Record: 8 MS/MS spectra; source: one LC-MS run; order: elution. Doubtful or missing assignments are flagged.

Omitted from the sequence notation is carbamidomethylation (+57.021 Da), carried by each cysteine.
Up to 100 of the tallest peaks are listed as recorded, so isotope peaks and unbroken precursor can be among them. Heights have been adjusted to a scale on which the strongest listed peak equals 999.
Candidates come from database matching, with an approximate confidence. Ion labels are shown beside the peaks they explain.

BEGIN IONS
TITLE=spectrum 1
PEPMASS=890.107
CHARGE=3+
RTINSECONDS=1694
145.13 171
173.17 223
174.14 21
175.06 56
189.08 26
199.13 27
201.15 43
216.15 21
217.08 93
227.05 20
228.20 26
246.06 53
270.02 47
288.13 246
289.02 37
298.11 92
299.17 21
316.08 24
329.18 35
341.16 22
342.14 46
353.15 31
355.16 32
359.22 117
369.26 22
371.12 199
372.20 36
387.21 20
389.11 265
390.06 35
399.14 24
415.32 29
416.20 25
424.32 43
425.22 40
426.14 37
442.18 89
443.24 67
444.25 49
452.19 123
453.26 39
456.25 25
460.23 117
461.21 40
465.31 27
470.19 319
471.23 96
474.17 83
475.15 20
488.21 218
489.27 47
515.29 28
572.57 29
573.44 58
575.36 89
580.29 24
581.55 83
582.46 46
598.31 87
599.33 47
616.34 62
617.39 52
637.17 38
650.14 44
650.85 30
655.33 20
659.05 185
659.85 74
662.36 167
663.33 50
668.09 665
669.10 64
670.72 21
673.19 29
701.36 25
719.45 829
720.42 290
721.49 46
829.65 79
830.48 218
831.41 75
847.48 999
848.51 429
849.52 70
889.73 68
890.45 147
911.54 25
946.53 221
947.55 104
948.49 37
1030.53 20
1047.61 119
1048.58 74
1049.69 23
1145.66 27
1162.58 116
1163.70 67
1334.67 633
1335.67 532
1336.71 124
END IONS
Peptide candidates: no peptide assigned

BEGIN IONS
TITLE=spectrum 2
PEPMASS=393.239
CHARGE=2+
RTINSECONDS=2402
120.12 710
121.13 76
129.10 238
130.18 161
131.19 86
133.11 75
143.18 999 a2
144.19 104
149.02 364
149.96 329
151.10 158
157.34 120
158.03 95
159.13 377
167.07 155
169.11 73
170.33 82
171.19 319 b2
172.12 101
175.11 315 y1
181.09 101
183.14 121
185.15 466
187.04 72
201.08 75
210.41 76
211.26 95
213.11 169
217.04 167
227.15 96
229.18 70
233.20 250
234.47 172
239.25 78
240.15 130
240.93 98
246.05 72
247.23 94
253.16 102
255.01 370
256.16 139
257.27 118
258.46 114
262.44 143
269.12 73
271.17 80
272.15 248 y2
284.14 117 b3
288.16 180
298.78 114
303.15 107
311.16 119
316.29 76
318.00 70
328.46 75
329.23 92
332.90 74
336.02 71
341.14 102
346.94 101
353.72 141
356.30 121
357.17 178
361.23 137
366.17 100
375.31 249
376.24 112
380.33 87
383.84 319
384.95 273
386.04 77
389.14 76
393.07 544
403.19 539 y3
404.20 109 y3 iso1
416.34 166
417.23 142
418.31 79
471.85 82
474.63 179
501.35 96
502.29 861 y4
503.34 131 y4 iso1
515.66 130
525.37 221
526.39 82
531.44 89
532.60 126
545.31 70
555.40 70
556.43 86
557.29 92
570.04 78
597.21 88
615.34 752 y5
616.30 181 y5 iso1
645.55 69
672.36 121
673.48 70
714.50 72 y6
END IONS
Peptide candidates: {"AVIVMPR": "probable"}
Elemental formula: C35H64N10O8S
Residues the ladder does not order: none

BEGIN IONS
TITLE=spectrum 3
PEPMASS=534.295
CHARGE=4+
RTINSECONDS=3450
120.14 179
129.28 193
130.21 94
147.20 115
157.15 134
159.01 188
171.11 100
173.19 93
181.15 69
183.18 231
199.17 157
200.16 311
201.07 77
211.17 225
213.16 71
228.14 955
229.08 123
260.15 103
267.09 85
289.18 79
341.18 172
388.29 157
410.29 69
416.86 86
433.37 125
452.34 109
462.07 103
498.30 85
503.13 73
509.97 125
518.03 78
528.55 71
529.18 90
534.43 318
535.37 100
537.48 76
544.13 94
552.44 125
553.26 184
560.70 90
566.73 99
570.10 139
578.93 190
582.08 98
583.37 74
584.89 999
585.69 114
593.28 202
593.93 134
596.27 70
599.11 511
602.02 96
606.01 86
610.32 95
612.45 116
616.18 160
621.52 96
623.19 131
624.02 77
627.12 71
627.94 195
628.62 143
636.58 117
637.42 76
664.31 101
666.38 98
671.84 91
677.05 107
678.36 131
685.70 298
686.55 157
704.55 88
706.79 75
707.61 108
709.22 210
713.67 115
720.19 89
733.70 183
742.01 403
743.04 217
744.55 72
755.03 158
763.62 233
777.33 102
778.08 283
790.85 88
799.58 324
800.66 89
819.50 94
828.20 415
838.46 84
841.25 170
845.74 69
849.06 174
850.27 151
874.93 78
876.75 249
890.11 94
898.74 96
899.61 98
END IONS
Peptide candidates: not identified

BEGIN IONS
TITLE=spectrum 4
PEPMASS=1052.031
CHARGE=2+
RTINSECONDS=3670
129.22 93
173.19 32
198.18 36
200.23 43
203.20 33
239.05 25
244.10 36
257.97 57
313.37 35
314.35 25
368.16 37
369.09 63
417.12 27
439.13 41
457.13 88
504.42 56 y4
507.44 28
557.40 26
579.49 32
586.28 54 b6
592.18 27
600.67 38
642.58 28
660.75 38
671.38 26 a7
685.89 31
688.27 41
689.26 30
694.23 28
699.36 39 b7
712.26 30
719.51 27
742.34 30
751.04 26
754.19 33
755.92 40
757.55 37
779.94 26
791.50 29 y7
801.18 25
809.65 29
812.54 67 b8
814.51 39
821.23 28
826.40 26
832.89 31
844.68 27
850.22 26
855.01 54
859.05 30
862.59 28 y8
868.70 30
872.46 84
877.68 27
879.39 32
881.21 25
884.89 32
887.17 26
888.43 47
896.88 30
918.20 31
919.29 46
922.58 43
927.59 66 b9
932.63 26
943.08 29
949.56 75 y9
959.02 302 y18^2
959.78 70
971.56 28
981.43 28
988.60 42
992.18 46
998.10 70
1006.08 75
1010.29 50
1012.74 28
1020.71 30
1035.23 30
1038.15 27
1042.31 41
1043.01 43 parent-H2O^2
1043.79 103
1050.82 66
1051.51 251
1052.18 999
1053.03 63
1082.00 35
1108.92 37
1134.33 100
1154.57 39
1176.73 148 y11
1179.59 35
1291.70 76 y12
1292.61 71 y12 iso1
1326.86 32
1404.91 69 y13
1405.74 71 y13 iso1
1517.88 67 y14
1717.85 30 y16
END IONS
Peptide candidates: {"ADAKAELIDINSASAEELSR": "secure"}
Elemental formula: C87H147N25O35
Residues the ladder does not order: A1-D2, A3-K4, A5-E6, I10-N11, S14-E16, E17-R20

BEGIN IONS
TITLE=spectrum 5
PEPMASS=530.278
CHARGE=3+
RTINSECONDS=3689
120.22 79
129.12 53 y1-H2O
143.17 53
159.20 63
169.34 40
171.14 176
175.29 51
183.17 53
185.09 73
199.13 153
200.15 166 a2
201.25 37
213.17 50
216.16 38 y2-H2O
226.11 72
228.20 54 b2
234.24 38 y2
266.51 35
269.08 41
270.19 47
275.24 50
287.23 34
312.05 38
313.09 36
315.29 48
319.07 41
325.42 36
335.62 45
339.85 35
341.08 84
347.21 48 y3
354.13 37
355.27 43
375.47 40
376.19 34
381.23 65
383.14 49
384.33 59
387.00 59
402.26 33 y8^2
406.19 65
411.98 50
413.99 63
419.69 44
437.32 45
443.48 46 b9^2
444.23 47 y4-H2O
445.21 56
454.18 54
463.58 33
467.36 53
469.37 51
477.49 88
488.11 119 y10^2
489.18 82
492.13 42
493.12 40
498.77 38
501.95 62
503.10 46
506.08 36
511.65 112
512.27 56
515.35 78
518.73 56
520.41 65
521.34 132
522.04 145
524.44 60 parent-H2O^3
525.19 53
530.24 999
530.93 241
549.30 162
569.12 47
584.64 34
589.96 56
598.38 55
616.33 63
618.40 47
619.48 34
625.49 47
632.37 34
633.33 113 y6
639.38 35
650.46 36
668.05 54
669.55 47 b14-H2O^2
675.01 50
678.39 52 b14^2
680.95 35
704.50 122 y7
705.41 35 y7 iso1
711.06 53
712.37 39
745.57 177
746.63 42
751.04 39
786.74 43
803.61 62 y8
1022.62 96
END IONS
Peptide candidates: {"NIADVTTAVANGDLSK": "secure"}
Elemental formula: C66H113N19O26
Residues the ladder does not order: N1-I2, A3-T6, T7-A8, N11-D13, S15-K16

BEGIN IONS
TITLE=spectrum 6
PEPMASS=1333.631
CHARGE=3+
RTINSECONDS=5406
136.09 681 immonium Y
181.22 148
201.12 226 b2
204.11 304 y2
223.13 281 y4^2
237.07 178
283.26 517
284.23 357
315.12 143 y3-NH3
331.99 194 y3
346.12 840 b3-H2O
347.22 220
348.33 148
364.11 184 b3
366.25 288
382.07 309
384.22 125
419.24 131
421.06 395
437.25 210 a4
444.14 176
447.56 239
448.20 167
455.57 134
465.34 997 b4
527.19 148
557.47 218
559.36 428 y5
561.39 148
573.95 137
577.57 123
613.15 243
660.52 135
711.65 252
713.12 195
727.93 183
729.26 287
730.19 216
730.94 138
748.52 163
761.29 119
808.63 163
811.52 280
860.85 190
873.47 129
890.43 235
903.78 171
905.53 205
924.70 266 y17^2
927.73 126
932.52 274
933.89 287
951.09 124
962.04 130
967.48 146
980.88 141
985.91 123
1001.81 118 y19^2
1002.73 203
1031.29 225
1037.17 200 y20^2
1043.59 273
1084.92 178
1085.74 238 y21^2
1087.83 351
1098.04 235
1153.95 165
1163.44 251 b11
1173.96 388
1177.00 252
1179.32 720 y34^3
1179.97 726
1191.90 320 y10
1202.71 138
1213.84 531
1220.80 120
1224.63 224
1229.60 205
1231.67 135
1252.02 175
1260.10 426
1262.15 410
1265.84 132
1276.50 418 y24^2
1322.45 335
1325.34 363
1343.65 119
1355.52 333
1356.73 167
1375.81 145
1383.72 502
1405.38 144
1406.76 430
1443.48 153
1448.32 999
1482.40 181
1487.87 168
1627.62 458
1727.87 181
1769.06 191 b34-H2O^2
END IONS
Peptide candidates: {"VTYTPGQPYVGATLSMYPAPGSHGGM[Oxidation]GNFIAWDNLQGK": "probable"}
Elemental formula: C180H264N46O54S2
Residues the ladder does not order: V1-T2, P5-G11, A12-L14, S15-Y17, P20-G21, S22-N28, F29-D33, G37-K38

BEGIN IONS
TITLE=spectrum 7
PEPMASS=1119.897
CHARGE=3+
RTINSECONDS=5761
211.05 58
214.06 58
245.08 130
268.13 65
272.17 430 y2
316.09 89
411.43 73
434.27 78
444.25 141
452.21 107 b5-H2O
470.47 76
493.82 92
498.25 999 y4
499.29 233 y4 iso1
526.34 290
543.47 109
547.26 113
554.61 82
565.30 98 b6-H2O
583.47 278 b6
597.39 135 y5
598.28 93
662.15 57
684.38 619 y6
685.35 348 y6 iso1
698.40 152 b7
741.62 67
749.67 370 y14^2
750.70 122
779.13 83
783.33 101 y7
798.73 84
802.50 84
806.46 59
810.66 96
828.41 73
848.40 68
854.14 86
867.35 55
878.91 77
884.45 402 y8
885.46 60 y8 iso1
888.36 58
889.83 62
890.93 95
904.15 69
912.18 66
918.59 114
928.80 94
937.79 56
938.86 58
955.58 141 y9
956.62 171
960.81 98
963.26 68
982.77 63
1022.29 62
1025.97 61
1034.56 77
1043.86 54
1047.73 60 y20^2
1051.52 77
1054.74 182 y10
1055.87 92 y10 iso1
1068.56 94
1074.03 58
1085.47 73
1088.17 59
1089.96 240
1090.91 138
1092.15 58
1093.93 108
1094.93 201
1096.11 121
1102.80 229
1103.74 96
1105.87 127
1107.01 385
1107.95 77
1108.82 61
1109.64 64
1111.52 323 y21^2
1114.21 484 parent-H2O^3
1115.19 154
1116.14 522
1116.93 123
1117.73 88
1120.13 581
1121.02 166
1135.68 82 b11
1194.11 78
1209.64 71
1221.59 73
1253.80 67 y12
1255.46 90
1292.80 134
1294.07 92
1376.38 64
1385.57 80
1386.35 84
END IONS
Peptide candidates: {"ATPSLLDPIQVEAYGSSMPM[Oxidation]AQVATVSVPEPR": "favoured", "ATPSLLDPIQVEAYGSSM[Oxidation]PMAQVATVSVPEPR": "outside chance"}
These differ only in where the modification sits.

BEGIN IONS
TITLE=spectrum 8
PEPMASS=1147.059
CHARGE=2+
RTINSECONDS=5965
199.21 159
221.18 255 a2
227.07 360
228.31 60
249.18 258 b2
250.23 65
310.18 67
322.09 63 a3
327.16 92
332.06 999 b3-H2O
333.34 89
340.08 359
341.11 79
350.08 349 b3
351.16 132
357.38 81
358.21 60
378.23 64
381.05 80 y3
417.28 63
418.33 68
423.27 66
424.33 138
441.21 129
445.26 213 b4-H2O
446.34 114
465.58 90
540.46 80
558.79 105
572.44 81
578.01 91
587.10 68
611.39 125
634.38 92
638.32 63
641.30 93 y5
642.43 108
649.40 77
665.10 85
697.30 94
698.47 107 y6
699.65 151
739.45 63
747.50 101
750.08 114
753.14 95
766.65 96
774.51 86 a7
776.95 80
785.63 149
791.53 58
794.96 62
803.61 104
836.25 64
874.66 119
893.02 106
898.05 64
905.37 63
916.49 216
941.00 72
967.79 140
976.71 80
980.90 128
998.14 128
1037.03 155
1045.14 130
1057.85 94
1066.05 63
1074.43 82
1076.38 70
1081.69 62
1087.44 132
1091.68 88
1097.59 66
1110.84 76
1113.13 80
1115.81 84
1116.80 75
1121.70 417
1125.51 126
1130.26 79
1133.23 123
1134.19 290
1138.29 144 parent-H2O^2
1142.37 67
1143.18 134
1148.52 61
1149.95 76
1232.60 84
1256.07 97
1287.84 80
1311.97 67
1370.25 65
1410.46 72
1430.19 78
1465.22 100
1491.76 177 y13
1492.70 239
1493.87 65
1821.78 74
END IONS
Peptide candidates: {"TFTLPELPYAYDALGPYM[Oxidation]SK": "probable"}
Elemental formula: C108H157N21O32S
Residues the ladder does not order: T1-F2, L4-L7, P8-L14, P16-Y17, M18-K20

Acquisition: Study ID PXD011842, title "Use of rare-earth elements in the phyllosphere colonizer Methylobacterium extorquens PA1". The sample was prepared from Methylorubrum extorquens PA1. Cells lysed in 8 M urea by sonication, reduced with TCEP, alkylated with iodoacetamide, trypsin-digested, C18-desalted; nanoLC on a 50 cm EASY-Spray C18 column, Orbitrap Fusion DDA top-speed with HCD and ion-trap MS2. Recorded for this sample: strain: PA1; material: bacterial cells; setting: in planta (Arabidopsis thaliana phyllosphere). Proteins were proteolysed with trypsin. Run on Orbitrap Fusion, fragmented with HCD. Fragment tolerance: 0.5 m/z.